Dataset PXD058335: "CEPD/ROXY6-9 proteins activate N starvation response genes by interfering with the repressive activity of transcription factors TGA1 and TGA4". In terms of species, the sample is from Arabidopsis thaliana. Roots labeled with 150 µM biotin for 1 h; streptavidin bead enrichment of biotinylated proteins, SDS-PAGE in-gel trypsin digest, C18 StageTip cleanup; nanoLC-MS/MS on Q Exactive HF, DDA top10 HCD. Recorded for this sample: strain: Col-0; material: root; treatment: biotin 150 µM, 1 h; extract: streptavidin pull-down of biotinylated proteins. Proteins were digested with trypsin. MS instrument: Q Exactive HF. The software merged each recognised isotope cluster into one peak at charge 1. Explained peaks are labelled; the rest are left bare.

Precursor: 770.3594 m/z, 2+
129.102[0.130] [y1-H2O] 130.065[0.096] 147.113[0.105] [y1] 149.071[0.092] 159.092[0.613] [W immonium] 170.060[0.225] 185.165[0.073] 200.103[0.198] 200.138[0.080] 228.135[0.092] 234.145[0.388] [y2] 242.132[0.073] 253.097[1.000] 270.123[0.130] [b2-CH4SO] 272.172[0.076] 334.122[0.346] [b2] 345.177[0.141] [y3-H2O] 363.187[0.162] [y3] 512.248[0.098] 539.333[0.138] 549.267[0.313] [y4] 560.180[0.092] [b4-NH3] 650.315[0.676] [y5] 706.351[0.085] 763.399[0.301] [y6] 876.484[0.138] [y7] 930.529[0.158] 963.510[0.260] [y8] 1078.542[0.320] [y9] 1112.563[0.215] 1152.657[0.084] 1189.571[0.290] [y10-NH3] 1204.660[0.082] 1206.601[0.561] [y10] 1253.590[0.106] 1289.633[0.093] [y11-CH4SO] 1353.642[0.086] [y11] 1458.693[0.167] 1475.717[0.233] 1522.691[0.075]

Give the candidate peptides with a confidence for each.
- WM[Oxidation]QDSLITWESK (99%)

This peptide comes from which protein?
Beta-glucosidase 23 (BGLU23, Q9SR37), residues 364 to 375; it is shared, with other genes numbering 2.

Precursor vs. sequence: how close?
With a calculated m/z of 770.3610, the error comes to -2.1 ppm.

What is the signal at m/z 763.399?
At m/z 763.399: y6, corresponding to the last 6 residues (ITWESK), charge 1+.